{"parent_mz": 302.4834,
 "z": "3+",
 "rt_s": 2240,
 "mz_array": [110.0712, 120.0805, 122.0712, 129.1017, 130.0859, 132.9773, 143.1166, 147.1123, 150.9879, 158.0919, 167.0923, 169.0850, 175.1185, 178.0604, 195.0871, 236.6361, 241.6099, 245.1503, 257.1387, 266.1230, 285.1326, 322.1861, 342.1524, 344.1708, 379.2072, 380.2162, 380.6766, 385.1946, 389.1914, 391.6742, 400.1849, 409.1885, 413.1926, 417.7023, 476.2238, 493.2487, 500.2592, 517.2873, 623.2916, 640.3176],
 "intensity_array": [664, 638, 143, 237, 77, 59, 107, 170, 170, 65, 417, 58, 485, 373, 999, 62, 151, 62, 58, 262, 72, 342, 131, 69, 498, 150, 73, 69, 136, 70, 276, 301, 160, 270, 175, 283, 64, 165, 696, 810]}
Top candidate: AGHFNGFR
Match probability: 99%
Molecular formula: C41H56N14O10
Theoretical neutral mass: 904.4304 Da
Error: -2.2 ppm
Matched intensity: 76%
Backbone bonds with an ion: 7 of 7
Protein: Galectin-3-binding protein (LGALS3BP, Q08380)
Taxon: Homo sapiens
Precursor neutral mass: 904.428 Da
Stretches of unproven order: none
Interpreted peaks: 195.0871 = internal-GH, 640.3176 = y5, 623.2916 = y5-NH3, 110.0712 = immonium H, 120.0805 = immonium F, 379.2072 = y3, 175.1185 = y1, 167.0923 = internal-GH-CO, 322.1861 = y2, 409.1885 = y7-NH3++, 493.2487 = y4, 417.7023 = y7++, 266.1230 = b3, 476.2238 = y4-NH3, 413.1926 = b4, 389.1914 = y6++, 342.1524 = internal-GHF, 380.6766 = y6-NH3++, 285.1326 = internal-HF, 385.1946 = a4, 158.0919 = y1-NH3, 257.1387 = internal-HF-CO

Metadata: Species: Homo sapiens. Fragmentation | HCD.